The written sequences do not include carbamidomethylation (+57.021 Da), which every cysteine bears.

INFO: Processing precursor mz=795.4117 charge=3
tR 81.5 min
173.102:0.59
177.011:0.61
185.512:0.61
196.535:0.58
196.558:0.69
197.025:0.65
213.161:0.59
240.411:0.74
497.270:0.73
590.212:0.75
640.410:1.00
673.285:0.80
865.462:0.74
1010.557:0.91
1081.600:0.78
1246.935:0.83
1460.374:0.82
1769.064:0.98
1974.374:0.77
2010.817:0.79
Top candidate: RVIISAPSADAPMFVM[+15.9949]GVNHQK (0.35); RVIISAPSADAPM[+15.9949]FVMGVNHQK (0.25)
The doubt is over which residue is modified.
Measured neutral mass: 2383.213 Da
Ion assignments (best match):
mz,ion
640.410,b6
1010.557,b10
1081.600,b11
497.270,b10-NH3^2

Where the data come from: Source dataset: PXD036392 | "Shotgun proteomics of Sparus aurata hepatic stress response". Sampled organism(s): Sparus aurata. The sample: material: liver; trial: overcrowding; time: 54 days. The protease used was trypsin. Instrument for these spectra: Q Exactive.